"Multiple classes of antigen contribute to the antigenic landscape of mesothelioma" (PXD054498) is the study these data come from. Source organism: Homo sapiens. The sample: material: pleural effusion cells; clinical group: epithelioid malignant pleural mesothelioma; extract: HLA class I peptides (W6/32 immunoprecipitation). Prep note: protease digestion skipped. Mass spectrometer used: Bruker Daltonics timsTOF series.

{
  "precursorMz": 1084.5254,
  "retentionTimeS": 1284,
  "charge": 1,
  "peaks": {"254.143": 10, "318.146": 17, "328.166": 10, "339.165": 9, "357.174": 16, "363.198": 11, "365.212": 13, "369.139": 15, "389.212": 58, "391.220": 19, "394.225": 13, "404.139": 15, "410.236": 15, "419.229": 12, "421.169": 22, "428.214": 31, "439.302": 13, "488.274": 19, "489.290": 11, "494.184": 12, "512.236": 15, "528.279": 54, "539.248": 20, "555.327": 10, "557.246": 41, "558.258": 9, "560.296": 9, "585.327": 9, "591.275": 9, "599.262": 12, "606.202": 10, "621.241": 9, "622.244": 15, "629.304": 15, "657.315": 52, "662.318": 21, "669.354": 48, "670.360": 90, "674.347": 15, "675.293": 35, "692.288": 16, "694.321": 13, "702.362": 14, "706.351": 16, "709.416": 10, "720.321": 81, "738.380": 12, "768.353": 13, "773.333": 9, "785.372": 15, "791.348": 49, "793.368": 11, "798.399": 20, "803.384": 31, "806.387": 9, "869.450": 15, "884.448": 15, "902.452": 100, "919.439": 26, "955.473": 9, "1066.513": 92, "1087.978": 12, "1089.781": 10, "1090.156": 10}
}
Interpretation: EAVQEYAKF
Probability correct: 0.99
PTMs: none
Theoretical neutral mass: 1083.5237 Da
Error: -5.1 ppm
Matched intensity: 41%
Bond coverage: 8 of 8
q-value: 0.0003
Organism: Homo sapiens
Precursor neutral mass: 1083.518 Da
Order not fixed by the main ion series: none
Fragment ions:
* 339.17 = int. VQE-H2O
* 357.17 = int. VQE
* 363.20 = int. YAK
* 365.21 = y3
* 421.17 = int. QEY
* 428.21 = b4
* 528.28 = y4
* 539.25 = b5-H2O
* 557.25 = b5
* 558.26 = b5 13C
* 657.32 = y5
* 720.32 = b6
* 768.35 = y6-NH3
* 773.33 = b7-H2O
* 785.37 = y6
* 791.35 = b7
* 884.45 = y7
* 919.44 = b8
* 955.47 = y8
* 1066.51 = precursor-H2O
Likely interfering peptide: DVAEPYKVY (1+), giving b5 512.24, y5 669.35, b6 675.29, y6 798.40, b7 803.38, b8 902.45